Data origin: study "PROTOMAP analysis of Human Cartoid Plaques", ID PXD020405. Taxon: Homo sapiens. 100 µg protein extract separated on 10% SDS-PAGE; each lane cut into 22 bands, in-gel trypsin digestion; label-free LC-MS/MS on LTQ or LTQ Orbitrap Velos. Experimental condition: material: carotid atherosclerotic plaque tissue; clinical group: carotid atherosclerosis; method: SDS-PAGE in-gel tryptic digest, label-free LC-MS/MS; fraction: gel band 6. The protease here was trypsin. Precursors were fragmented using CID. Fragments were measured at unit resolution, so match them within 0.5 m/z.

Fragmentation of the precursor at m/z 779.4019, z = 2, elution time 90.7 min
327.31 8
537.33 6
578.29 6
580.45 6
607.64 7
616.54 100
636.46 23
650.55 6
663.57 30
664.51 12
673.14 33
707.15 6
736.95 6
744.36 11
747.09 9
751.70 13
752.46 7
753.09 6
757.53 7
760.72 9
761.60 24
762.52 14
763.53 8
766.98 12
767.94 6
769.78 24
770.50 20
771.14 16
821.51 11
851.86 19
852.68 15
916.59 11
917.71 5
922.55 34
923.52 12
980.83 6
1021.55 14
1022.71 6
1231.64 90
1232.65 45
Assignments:
y10++	616.54
y10+	1231.64
y10+ iso1	1232.65
y7+	922.55
y11++	673.14
b6+	636.46
p-H2O++	770.50
y8+	1021.55
y7+ iso1	923.52
y6+	821.51
b3+	327.31
y4+	578.29
b9+	980.83
y8+ iso1	1022.71
b5+	537.33
Top hit: VNIPLVTNEEC[Propionamide]QK
Confidence in the match: 70%
Other contenders: other (confidence 30%)
Measured neutral mass: 1556.789 Da